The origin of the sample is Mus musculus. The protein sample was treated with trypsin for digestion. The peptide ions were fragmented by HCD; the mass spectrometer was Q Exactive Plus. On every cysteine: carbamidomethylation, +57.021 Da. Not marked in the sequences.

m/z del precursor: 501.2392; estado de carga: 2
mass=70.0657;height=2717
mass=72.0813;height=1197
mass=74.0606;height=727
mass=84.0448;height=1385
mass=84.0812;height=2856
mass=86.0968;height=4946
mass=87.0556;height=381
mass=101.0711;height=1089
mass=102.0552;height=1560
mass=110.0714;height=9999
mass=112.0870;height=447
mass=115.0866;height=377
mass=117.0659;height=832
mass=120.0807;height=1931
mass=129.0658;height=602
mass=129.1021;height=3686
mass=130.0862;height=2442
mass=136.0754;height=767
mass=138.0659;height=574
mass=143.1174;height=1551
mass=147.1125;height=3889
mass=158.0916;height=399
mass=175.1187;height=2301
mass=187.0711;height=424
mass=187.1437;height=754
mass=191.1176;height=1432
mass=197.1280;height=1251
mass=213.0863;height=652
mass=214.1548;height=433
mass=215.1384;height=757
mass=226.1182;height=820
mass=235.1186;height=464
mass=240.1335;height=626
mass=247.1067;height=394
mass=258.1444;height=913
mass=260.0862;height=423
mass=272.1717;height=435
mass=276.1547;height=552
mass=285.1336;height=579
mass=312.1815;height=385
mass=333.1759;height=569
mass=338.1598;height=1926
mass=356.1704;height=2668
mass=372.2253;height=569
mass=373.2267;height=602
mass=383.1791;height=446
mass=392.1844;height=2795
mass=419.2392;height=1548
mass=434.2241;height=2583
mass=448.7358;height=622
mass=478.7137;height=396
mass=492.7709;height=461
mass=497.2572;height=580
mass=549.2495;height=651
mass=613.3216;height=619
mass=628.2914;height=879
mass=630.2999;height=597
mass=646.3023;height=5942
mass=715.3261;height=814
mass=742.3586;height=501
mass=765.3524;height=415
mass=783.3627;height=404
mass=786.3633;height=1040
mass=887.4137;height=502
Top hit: AFHPDTGEK
Posterior probability: 99%
Chemical formula: C44H64N12O15
Calculated monoisotopic mass: 1000.4614 Da
Mass error: +2.4 ppm
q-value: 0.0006
Measured neutral mass: 1000.464 Da
Peptide ends: one end was not made by the enzyme
Order taken from the database: A1-F2
Peaks accounted for: 70.0657 immonium P, 74.0606 immonium T, 84.0448 immonium E-H2O, 84.0812 immonium K-NH3, 102.0552 immonium E, 110.0714 immonium H, 120.0807 immonium F, 129.1021 y(1)-H2O, 130.0862 y(1)-NH3, 147.1125 y(1), 187.0711 int GE, 191.1176 a(2), 213.0863 int PD, 235.1186 int HP, 258.1444 y(2)-H2O, 276.1547 y(2), 285.1336 int FH, 333.1759 y(3), 338.1598 b(3)-H2O, 356.1704 b(3), 383.1791 y(7)-H2O++, 392.1844 y(7)++, 434.2241 y(4), 549.2495 y(5), 628.2914 y(6)-H2O, 646.3023 y(6), 765.3524 y(7)-H2O, 783.3627 y(7)